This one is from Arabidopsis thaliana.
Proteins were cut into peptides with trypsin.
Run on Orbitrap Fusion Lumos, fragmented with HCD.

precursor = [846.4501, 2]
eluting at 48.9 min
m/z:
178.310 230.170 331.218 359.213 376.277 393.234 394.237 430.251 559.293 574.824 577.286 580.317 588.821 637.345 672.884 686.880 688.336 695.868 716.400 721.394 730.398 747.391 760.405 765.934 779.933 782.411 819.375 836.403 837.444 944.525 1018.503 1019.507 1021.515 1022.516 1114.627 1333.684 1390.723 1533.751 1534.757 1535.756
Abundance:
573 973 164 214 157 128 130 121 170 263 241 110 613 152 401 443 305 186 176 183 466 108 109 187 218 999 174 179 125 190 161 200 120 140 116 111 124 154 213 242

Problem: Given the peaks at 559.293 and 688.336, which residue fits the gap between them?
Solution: A residue mass of 129.043, that of glutamate (E), matches the observed gap of 129.043.

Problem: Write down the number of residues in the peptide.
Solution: It contains 11 residues.

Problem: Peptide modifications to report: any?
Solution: The answer is yes: a TMT 6/10/11-plex tag on the N-terminus and a TMT 6/10/11-plex tag on K6.

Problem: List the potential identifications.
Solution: {"(+229.16)-EAEEMK(+229.16)PVSVD": "secure, 99%"}

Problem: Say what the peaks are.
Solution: cleaved tag (230.170), a1 (331.218), b1 (359.213), b2 (430.251), b3 (559.293), b6++ (588.821), b7++ (637.345), b8++ (686.880), b4 (688.336), b9-H2O++ (721.394), b9++ (730.398), int EEMK(+229.16) (747.391), b10++ (779.933), b5 (819.375), precursor-H2O++ (837.444), y10 (1333.684)

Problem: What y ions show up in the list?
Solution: y10.